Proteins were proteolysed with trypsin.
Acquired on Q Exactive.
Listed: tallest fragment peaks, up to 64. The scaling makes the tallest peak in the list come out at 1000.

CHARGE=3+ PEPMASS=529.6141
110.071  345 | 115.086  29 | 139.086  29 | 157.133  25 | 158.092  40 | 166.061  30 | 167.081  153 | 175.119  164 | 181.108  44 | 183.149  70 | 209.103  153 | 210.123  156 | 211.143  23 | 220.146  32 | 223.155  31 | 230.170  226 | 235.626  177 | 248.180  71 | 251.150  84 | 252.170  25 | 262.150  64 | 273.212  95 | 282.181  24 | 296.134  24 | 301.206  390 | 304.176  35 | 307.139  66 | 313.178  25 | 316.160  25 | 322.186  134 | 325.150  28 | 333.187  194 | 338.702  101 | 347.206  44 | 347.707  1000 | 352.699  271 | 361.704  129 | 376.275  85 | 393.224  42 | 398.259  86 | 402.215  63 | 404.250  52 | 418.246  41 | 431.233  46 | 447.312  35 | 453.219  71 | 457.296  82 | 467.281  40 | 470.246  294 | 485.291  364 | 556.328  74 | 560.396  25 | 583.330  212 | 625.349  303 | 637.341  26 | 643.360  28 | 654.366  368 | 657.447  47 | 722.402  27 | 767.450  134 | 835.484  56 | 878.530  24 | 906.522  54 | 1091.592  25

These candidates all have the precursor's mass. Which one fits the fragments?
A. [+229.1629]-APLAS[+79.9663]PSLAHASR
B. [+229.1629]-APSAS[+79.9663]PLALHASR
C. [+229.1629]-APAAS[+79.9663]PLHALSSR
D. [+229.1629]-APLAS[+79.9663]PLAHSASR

Candidate B: [+229.1629]-APSAS[+79.9663]PLALHASR. Match counts for b and y ions: 8 for A, 12 for B, 4 for C and 5 for D.

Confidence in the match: 99%
Annotation: Imm-H = 110.071; y1-NH3 = 158.092; y1 = 175.119; int HA-CO = 181.108; int PL-CO = 183.149; int HA = 209.103; int PL = 211.143; int LH-CO = 223.155; intact tag = 230.170; y4²⁺ = 235.626; int LH = 251.150; y2 = 262.150; a1 = 273.212; int PLA = 282.181; int HAS = 296.134; b1 = 301.206; y3-NH3 = 316.160; int ALH = 322.186; y3 = 333.187; int ALHA = 393.224; b2 = 398.259; y4-NH3 = 453.219; a3 = 457.296; b3-H2O = 467.281; y4 = 470.246; b3 = 485.291; b4 = 556.328; y5 = 583.330; b5-H3PO4 = 625.349; y6-NH3 = 637.341; y6 = 654.366; b6-H3PO4 = 722.402; y7 = 767.450; b7-H3PO4 = 835.484; b8-H3PO4 = 906.522; y11-H3PO4 = 1091.592